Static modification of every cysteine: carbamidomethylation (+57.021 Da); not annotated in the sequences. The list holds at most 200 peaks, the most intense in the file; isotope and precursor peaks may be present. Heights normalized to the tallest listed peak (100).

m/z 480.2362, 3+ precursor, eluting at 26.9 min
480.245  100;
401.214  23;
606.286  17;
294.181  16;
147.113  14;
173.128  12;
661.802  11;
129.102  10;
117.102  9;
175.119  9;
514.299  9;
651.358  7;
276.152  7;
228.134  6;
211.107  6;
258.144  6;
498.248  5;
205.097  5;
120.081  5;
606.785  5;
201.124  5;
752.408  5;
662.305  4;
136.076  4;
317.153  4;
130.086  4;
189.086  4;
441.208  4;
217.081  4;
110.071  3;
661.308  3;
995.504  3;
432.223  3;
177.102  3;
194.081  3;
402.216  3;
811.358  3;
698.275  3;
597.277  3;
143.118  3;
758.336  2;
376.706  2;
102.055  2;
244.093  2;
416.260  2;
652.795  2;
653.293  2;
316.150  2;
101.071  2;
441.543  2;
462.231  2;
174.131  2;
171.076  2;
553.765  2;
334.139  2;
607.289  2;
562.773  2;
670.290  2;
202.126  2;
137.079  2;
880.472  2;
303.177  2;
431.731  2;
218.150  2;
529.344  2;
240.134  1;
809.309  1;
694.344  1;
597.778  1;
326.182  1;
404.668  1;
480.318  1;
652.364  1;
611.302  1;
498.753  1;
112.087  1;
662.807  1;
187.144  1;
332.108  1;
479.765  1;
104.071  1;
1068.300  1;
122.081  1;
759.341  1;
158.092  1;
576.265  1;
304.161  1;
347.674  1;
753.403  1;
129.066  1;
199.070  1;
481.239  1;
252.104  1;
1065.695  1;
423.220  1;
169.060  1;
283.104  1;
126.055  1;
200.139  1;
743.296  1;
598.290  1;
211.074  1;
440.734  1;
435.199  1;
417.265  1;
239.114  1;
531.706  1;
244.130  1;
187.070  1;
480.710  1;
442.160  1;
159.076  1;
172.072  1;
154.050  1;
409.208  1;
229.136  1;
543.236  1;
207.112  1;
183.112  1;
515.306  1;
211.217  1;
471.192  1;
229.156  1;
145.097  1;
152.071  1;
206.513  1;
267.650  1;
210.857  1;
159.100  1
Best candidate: VQSEDQTHLPER
How sure: 0.99
Molecular formula: C59H95N19O23 | Calculated monoisotopic mass: 1437.6848 Da | Precursor mass error: +1.4 ppm | Measured neutral mass: 1437.687 Da | Order not shown by the fragments: V1-Q2
Fragment ions: {"101.071": "immonium Q", "102.055": "immonium E", "110.071": "immonium H", "112.087": "immonium R-NH3", "158.092": "y1-NH3", "175.119": "y1", "189.086": "internal SE-CO", "199.070": "internal SE-H2O", "200.139": "a2", "211.107": "b2-NH3", "217.081": "internal SE", "228.134": "b2", "229.136": "b2 M+1", "239.114": "internal TH", "244.093": "internal DQ", "304.161": "y2", "326.182": "y5++", "332.108": "internal SED", "376.706": "y6++", "401.214": "y3", "402.216": "y3 M+1", "431.731": "y7-H2O++", "432.223": "y7-NH3++", "440.734": "y7++", "498.248": "y8++", "498.753": "y8++ M+1", "514.299": "y4", "515.306": "y4 M+1", "553.765": "y9-H2O++", "562.773": "y9++", "597.277": "y10-H2O++", "597.778": "y10-H2O++ M+1", "606.286": "y10++", "606.785": "y10++ M+1", "607.289": "y10++ M+2", "651.358": "y5", "652.364": "y5 M+1", "661.308": "y11-H2O++", "661.802": "y11-NH3++", "662.305": "y11-NH3++ M+1", "662.807": "y11-NH3++ M+2", "752.408": "y6", "880.472": "y7", "995.504": "y8"}

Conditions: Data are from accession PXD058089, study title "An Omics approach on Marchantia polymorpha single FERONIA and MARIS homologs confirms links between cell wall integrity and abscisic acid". The sample was taken from Marchantia polymorpha. Sample conditions: run type: fraction series; material: thallus with rhizoids; pooled conditions: Tak-1, Tak-2, Mpfer-1, Mpmri-1; extract: strong cation exchange fractionation; fraction: SCX fraction 6. The protein sample was treated with trypsin for digestion. Tandem mass spectra were obtained on Q Exactive Plus by means of HCD fragmentation.